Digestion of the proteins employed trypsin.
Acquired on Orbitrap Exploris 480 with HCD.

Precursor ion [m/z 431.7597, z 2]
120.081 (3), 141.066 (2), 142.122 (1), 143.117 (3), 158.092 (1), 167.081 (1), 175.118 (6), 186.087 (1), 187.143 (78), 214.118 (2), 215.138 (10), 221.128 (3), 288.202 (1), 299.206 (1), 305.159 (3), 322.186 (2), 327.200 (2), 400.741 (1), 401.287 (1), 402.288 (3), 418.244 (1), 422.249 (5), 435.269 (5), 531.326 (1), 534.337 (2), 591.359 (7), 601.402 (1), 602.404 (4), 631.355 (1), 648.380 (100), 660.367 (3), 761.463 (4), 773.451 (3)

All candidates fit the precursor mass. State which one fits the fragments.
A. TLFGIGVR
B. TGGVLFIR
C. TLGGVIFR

C (TLGGVIFR). Per candidate, the matched b and y ions number 4 for A, 4 for B and 8 for C.

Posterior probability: 0.99
Ion assignments: 120.081 (immonium F), 158.092 (y1-NH3), 175.118 (y1), 187.143 (a2), 214.118 (int. GGV), 215.138 (b2), 305.159 (y2-NH3), 322.186 (y2), 327.200 (int. LGGV), 418.244 (y3-NH3), 435.269 (y3), 534.337 (y4), 591.359 (y5), 631.355 (y6-NH3), 648.380 (y6), 761.463 (y7)